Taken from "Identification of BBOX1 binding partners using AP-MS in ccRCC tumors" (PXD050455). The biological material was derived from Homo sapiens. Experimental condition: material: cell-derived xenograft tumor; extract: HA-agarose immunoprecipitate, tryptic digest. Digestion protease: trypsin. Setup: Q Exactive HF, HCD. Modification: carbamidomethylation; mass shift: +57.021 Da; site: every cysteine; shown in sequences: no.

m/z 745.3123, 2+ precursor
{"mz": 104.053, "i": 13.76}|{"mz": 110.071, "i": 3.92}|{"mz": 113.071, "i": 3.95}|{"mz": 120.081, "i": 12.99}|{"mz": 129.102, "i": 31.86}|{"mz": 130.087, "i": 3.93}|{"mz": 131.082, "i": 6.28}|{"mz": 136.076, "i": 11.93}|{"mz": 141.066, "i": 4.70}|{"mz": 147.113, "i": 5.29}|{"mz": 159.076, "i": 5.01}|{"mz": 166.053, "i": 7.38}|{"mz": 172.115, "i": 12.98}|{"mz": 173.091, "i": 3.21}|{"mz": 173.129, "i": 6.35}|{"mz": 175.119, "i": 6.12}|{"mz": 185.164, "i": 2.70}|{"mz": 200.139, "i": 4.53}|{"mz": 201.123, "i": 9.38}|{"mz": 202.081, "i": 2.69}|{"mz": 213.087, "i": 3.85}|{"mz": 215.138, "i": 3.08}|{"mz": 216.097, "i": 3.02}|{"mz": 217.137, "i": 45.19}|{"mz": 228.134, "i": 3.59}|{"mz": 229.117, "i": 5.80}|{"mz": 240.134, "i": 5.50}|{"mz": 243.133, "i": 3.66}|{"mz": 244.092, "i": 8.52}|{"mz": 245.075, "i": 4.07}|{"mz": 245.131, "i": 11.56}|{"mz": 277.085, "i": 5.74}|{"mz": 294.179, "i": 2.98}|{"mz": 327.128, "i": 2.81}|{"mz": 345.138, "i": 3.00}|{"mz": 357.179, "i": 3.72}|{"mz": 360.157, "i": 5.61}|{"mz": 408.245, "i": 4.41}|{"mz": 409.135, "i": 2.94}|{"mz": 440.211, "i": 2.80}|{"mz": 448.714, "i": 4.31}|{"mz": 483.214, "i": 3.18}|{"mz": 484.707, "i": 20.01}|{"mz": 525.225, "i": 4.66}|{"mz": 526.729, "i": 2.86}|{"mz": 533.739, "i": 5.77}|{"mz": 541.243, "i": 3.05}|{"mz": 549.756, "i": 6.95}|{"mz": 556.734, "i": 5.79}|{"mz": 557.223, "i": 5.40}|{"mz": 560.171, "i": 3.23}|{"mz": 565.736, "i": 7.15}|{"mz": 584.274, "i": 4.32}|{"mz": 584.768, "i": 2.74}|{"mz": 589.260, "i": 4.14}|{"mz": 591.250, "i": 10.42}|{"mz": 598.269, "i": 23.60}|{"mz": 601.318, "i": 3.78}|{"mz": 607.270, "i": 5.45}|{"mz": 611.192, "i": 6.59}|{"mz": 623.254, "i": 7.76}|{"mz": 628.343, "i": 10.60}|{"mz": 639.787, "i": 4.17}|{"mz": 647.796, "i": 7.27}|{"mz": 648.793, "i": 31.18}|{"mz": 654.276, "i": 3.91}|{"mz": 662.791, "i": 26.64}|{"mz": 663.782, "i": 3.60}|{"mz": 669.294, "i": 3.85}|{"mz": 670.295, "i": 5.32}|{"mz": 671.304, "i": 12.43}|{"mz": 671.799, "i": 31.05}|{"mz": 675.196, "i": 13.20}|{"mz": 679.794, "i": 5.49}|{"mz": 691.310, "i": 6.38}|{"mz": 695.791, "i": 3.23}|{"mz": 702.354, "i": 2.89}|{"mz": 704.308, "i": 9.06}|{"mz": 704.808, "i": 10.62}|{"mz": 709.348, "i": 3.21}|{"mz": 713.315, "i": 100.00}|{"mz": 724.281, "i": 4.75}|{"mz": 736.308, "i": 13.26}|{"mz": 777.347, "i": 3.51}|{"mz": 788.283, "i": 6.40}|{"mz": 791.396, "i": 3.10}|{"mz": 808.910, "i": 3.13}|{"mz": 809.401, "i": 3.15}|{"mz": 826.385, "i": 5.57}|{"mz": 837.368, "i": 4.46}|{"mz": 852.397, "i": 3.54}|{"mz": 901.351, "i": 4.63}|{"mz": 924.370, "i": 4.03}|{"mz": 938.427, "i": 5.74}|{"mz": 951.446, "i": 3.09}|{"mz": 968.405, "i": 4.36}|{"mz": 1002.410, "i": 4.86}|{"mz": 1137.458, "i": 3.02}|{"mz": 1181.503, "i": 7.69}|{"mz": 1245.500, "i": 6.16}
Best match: MLDQTLLDLNEM[Oxidation] plus a calcium ion in place of two protons (+37.947 Da), site not determined
Conf.: 0.75
Other candidates: other 0.25
Measured neutral mass: 1488.610 Da
Peak assignments:
immonium M 104.053
y1+ 166.053
a2+ 217.137
b2+ 245.131
y2-H2O+ 277.085
y3-CH4SO+ 345.138
b3+ 360.157
y3+ 409.135
b5+ 589.260
y5+ 675.196
b6+ 702.354
precursor-CH4SO++ 713.315
y6-CH4SO+ 724.281
precursor-H2O++ 736.308
y6+ 788.283
y7-CH4SO+ 837.368
y7+ 901.351
b8+ 968.405
y8+ 1002.410
y10-CH4SO+ 1181.503
y10+ 1245.500